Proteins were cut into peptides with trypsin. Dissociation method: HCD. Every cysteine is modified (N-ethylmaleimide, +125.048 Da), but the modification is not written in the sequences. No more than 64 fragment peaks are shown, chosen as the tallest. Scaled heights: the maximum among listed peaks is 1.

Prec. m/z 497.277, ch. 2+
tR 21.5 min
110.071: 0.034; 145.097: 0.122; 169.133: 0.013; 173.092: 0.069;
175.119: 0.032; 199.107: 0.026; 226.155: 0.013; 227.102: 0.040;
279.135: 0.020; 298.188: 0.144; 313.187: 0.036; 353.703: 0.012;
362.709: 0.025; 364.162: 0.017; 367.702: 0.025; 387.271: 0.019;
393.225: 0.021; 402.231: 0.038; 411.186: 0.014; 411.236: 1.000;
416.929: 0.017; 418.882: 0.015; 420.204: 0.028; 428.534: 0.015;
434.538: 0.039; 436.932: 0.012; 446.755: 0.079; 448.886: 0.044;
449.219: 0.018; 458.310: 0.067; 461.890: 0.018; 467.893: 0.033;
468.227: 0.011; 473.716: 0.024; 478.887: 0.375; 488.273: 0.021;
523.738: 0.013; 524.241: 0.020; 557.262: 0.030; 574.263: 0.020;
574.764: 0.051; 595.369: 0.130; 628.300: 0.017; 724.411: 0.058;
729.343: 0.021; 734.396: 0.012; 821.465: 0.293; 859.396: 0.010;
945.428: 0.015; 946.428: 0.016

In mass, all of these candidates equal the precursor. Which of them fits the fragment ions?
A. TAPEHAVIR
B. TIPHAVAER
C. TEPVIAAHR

A, that is, TAPEHAVIR.

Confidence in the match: very strong
Peaks accounted for: [(411.236, "y7++"), (821.465, "y7"), (298.188, "y5++"), (595.369, "y5"), (145.097, "a2"), (446.755, "y8++"), (173.092, "b2"), (458.310, "y4"), (724.411, "y6"), (227.102, "int(PE)"), (402.231, "y7-H2O++"), (110.071, "imm(H)"), (175.119, "y1"), (199.107, "int(PE-CO)"), (362.709, "y6++"), (488.273, "precursor-H2O++"), (387.271, "y3"), (364.162, "int(PEH)"), (353.703, "y6-H2O++")]